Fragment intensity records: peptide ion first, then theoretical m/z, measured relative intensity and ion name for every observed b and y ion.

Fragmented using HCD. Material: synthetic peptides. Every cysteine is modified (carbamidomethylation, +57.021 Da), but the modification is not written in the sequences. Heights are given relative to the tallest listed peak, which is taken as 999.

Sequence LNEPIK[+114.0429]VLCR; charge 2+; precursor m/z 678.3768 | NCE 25
175.119 (180) "y1"
228.134 (380) "b2"
335.150 (190) "y2"
357.177 (330) "b3"
448.234 (180) "y3"
500.292 (829) "y7^2"
547.302 (280) "y4"
564.813 (240) "y8^2"
567.314 (40) "b5"
621.835 (310) "y9^2"
789.440 (240) "y5"
809.452 (50) "b6"
902.524 (110) "y6"
999.577 (999) "y7"
1128.619 (270) "y8"

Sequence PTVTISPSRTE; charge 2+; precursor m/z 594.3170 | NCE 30
148.060 (170) "y1"
199.108 (400) "b2"
298.176 (170) "b3"
399.224 (260) "b4"
470.267 (20) "b9^2"
512.308 (70) "b5"
520.790 (40) "b10^2"
589.294 (470) "y5"
599.340 (50) "b6"
676.326 (999) "y6"
789.410 (490) "y7"
890.458 (859) "y8"
989.526 (500) "y9"
1090.574 (240) "y10"

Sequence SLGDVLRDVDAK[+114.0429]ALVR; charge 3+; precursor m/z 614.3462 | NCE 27
175.119 (20) "y1"
201.123 (140) "b2"
258.145 (20) "b3"
274.187 (20) "y2"
350.727 (20) "y5^2"
373.172 (20) "b4"
386.245 (40) "y6^2"
387.271 (20) "y3"
443.759 (20) "y7^2"
458.309 (60) "y4"
493.293 (20) "y8^2"
585.324 (30) "b6"
628.857 (30) "y10^2"
685.399 (90) "y11^2"
692.365 (10) "b12^2"
700.446 (20) "y5"
734.933 (80) "y12^2"
771.484 (40) "y6"
792.447 (80) "y13^2"
820.958 (999) "y14^2"
856.452 (30) "b8"
877.500 (20) "y15^2"
886.510 (30) "y7"
955.521 (20) "b9"
1070.548 (20) "b10"
1141.585 (10) "b11"

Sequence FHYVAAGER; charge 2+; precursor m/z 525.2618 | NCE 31
175.119 (50) "y1"
285.135 (689) "b2"
361.183 (20) "y3"
432.220 (50) "y4"
448.198 (200) "b3"
451.728 (340) "y8^2"
503.257 (170) "y5"
547.266 (20) "b4"
602.326 (350) "y6"
765.389 (999) "y7"
902.448 (10) "y8"

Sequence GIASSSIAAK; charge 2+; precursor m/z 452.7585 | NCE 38
147.113 (529) "y1"
171.113 (999) "b2"
218.150 (430) "y2"
242.150 (120) "b3"
289.187 (879) "y3"
329.182 (70) "b4"
402.271 (210) "y4"
489.303 (170) "y5"
576.335 (380) "y6"
663.367 (470) "y7"
734.404 (669) "y8"

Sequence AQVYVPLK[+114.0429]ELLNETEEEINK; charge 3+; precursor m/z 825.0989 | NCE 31
147.113 (50) "y1"
200.103 (659) "b2"
261.156 (180) "y2"
299.171 (310) "b3"
374.240 (70) "y3"
462.235 (140) "b4"
503.282 (80) "y4"
561.303 (100) "b5"
632.325 (70) "y5"
761.368 (70) "y6"
851.928 (80) "y13^2"
862.415 (120) "y7"
956.997 (999) "y15^2"
991.458 (70) "y8"
1006.531 (190) "y16^2"
1088.063 (80) "y17^2"
1105.501 (190) "y9"
1137.597 (60) "y18^2"
1218.585 (130) "y10"
1331.669 (50) "y11"
1460.712 (50) "y12"